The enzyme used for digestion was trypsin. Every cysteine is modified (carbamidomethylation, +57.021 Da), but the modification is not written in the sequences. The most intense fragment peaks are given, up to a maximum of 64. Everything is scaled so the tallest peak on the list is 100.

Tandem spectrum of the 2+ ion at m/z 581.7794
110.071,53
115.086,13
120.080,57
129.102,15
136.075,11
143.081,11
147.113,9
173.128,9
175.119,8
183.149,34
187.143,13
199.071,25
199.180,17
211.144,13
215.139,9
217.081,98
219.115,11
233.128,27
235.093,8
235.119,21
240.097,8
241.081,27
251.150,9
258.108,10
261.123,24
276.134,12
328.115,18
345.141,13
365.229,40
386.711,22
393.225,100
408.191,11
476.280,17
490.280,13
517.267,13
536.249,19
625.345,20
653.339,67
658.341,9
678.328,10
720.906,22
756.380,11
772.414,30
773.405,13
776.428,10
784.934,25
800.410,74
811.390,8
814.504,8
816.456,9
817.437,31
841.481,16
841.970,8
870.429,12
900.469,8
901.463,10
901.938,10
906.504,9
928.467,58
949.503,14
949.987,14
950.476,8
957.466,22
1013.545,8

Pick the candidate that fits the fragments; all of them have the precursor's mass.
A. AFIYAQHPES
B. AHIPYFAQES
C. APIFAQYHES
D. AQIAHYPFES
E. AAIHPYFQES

(E)

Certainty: 99%
Assigned peaks: b4 393.23; y2-H2O 217.08; b7 800.41; b6 653.34; b8 928.47; immonium F 120.08; immonium H 110.07; a4 365.23; a7 772.41; internal PY-CO 233.13; internal PY 261.12; internal HP 235.12; a6 625.35; internal PYFQ 536.25; a2 115.09; y3-H2O 345.14; b5 490.28; internal FQ 276.13; b2 143.08; immonium Y 136.08; internal PYF 408.19; internal QE 258.11; internal IH 251.15; internal QE-H2O 240.10; a8 900.47; y2 235.09